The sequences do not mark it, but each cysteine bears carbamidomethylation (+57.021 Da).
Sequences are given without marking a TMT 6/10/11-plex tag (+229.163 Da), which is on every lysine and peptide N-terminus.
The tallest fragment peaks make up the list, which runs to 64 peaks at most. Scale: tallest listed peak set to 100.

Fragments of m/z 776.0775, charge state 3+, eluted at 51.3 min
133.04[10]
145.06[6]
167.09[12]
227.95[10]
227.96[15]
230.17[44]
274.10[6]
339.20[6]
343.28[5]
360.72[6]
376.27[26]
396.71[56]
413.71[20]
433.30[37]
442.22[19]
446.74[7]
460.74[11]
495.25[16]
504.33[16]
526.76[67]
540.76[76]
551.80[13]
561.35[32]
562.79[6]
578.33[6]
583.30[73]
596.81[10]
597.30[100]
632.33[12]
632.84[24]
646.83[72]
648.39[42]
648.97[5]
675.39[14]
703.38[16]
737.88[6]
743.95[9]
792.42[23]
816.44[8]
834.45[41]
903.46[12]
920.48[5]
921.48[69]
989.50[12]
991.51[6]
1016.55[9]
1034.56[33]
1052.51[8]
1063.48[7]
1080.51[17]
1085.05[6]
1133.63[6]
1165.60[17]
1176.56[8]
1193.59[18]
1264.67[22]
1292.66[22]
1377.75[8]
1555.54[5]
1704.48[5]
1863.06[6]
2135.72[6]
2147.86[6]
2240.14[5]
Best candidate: YRQDQCIVISGESGAGK (99%)
Elemental formula: C93[13C]8H166N26[15N]2O32S
Theoretical neutral mass: 2325.2153 Da
Error: -2.0 ppm
Intensity explained: 67%
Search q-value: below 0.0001
Protein: Myosin-VIIa (ck, Q9V3Z6)
Taxon: Drosophila melanogaster
Peak assignments: {"Imm-C(cam)": 133.04, "int. SG": 145.06, "intact tag": 230.17, "int. SGE": 274.10, "b3 2+": 339.20, "y1": 376.27, "b4 2+": 396.71, "y2": 433.30, "b5 2+": 460.74, "y3": 504.33, "b6 2+": 540.76, "y4": 561.35, "b7 2+": 597.30, "b8 2+": 646.83, "y5": 648.39, "b9 2+": 703.38, "b10-H2O 2+": 737.88, "b4": 792.42, "y7-H2O": 816.44, "y7": 834.45, "b5": 920.48, "y8": 921.48, "y9-H2O": 1016.55, "y9": 1034.56, "a6": 1052.51, "b6-NH3": 1063.48, "b6": 1080.51, "y10": 1133.63, "a7": 1165.60, "b7-NH3": 1176.56, "b7": 1193.59, "a8": 1264.67, "b8": 1292.66}

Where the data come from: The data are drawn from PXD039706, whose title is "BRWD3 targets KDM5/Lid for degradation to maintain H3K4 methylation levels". Sample: Drosophila melanogaster. Conditions of this sample: material: embryos; time: 18-24 h after egg laying; extract: anti-HA immunoprecipitation; mixed conditions: BRWD3-HA IP and Oregon-R control IP, 3 replicates each. Protein cleavage by trypsin. Tandem mass spectra were obtained on Orbitrap Fusion by means of HCD fragmentation.